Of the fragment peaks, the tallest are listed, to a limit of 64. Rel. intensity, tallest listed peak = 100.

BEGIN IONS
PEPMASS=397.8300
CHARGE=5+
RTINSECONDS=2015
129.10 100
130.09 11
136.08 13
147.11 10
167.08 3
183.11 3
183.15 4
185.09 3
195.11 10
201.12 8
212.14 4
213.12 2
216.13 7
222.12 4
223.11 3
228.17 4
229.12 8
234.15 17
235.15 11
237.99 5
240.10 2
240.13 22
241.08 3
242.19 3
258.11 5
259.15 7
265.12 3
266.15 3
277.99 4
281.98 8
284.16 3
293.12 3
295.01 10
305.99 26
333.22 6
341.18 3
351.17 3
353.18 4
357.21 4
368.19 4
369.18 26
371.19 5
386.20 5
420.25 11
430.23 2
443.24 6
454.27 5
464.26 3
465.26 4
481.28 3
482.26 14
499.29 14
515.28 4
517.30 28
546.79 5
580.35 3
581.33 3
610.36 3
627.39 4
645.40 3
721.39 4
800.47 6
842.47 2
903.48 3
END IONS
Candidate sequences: {"KQEIKVEVKEEKPSVSK": "99%"}
Molecular formula: C87H153N23O29; Theoretical neutral mass: 1984.1205 Da; Precursor error: -3.4 ppm; Intensity explained: 70%; Bonds covered: 10 of 16; Protein: Band 4.1-like protein 2 (EPB41L2, O43491)
Interpreted peaks: y1-H2O = 129.10 | y1-NH3 = 130.09 | y1 = 147.11 | b3-NH3++ = 185.09 | internal VE-CO = 201.12 | y2-H2O = 216.13 | internal KV = 228.17 | internal VE = 229.12 | y2 = 234.15 | internal QE-H2O = 240.10 | b2-NH3 = 240.13 | internal IK = 242.19 | internal QE = 258.11 | y5++ = 259.15 | internal PSV-H2O = 266.15 | internal PSV = 284.16 | y3 = 333.22 | internal QEI-H2O = 353.18 | internal KVE = 357.21 | b3-H2O = 368.19 | b3-NH3 = 369.18 | internal QEI = 371.19 | b3 = 386.20 | y4 = 420.25 | y8-H2O++ = 443.24 | b4-H2O = 481.28 | b4-NH3 = 482.26 | b4 = 499.29 | internal KEEK = 515.28 | y5 = 517.30 | b5-NH3 = 610.36 | b5 = 627.39 | y6 = 645.40 | y14++ = 800.47 | y8 = 903.48

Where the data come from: The sample material stems from Homo sapiens. For digestion, trypsin was used. Peptides were fragmented with HCD.